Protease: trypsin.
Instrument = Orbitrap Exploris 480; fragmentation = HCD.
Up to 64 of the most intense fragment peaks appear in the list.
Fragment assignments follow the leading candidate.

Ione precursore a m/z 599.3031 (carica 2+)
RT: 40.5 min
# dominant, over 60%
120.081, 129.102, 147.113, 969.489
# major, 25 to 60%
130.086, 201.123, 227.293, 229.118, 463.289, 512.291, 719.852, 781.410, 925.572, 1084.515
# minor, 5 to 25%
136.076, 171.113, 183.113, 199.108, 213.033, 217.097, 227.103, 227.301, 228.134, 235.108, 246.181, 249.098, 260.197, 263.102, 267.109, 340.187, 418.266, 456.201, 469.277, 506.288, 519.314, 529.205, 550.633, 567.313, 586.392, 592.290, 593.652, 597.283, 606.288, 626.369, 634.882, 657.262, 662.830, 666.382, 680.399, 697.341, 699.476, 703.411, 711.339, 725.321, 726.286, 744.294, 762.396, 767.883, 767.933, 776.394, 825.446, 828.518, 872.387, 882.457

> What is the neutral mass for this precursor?
1196.592 Da; that is (m/z − 1.00728) times 2.

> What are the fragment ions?
120.081 imm F | 129.102 y1-H2O | 130.086 y1-NH3 | 147.113 y1 | 201.123 a2 | 229.118 b2 | 260.197 y2 | 418.266 y4 | 519.314 y5 | 666.382 y6 | 781.410 y7 | 882.457 y8 | 969.489 y9 | 1084.515 y10

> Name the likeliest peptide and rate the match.
LDSTDFTGTIK
Reliability: near certain

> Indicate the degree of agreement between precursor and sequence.
The m/z calculates to 599.3035, so the error is -0.7 ppm.

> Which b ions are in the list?
b2.